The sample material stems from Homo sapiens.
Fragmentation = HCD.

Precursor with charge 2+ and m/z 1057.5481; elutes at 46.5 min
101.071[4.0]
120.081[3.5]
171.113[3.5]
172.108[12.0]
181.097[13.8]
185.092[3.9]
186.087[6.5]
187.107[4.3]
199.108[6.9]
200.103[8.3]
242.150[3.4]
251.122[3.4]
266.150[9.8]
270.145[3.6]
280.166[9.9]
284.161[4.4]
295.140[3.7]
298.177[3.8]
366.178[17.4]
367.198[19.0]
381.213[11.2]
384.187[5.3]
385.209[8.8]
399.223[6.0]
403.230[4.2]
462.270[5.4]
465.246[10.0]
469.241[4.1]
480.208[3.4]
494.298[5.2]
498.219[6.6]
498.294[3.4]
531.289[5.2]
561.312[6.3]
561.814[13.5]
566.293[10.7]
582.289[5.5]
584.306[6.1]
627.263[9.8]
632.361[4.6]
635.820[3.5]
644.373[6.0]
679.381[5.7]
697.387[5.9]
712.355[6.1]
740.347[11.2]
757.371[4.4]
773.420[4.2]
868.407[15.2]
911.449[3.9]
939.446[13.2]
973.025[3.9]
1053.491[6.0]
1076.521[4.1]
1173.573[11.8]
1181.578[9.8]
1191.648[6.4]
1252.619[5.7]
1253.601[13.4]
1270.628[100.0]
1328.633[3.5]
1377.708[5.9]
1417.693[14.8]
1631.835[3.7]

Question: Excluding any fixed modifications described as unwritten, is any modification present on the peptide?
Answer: Negative.

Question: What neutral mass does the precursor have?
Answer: Evaluating 2 × (m/z − 1.00728) gives 2113.082 Da.

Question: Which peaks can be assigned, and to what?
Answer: 101.071 (Imm-Q) | 120.081 (Imm-F) | 171.113 (internal-PT-CO) | 172.108 (internal-QA-CO) | 181.097 (internal-PT-H2O) | 185.092 (internal-PS) | 186.087 (b2) | 199.108 (internal-PT) | 200.103 (internal-QA) | 242.150 (internal-LQ) | 280.166 (internal-PTV-H2O) | 298.177 (internal-PTV) | 366.178 (b4-H2O) | 384.187 (b4) | 399.223 (internal-PTVT) | 403.230 (y4) | 465.246 (b5-H2O) | 498.219 (internal-PPSSE) | 531.289 (y5) | 566.293 (b6-H2O) | 584.306 (b6) | 627.263 (internal-PPSSEE) | 635.820 (y12^2) | 644.373 (y6) | 679.381 (b7-H2O) | 697.387 (b7) | 773.420 (y7) | 1076.521 (y10) | 1173.573 (y11) | 1252.619 (y12-H2O) | 1253.601 (y12-NH3) | 1270.628 (y12) | 1417.693 (y13) | 1631.835 (y15)

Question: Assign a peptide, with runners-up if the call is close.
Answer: ANPTVTLFPPSSEELQANKA (very strong, 99%)

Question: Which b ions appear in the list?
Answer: b2, b4, b6 and b7.

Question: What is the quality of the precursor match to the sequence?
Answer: Error +5.9 ppm vs. calculated m/z 1057.5419.

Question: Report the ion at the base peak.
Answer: You are looking at y12 at m/z 1270.628, which corresponds to the last 12 residues (PPSSEELQANKA), charge 1+.

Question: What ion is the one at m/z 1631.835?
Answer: It is y15 at m/z 1631.835: the last 15 residues (TLFPPSSEELQANKA), charge 1+.